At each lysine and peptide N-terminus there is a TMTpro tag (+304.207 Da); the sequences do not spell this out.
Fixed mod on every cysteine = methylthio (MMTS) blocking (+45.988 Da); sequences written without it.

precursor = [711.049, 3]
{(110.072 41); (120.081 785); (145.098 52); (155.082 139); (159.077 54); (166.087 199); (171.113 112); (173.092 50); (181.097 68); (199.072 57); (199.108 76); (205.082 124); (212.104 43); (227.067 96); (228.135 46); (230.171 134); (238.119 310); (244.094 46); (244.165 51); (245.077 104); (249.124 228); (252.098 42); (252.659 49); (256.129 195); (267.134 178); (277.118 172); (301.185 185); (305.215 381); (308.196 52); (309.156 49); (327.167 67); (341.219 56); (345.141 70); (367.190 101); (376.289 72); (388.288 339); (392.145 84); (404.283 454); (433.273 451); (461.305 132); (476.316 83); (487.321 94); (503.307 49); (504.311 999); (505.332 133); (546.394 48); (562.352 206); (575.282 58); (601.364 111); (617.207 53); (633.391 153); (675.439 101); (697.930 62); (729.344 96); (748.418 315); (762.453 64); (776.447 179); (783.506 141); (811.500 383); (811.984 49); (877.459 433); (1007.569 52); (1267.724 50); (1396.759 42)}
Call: VTQDELKEVFEDA
Match confidence: 99%
Modified residues: only the fixed ones
Chemical formula: C82[13C]14H153N17[15N]4O32
Backbone bonds with an ion: 7 of 12
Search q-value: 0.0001
Protein: Nucleolin (NCL, P19338)
Location: 404-416
Taxon: Homo sapiens
Cleavage: one end was not made by the enzyme
Order not shown by the fragments: L6-E8, V9-E11, D12-A13
Fragment matches: [(120.081, "imm F"), (205.082, "y2"), (305.215, "cleaved tag"), (345.141, "internal TQD"), (376.289, "a1"), (392.145, "internal FED"), (404.283, "b1"), (487.321, "b2-H2O"), (505.332, "b2"), (633.391, "b3"), (675.439, "internal ELK"), (748.418, "b4"), (776.447, "b8++"), (877.459, "b5")]

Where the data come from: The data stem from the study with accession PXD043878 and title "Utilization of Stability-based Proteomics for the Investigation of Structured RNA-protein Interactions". Sample organism: Homo sapiens. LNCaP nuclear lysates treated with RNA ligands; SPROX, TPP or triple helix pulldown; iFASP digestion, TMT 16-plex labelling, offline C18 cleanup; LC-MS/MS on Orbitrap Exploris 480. Conditions of this sample: strain: LNCaP; material: nuclear lysate. Protease for the digest: trypsin. Recorded with HCD fragmentation (instrument: Orbitrap Exploris 480).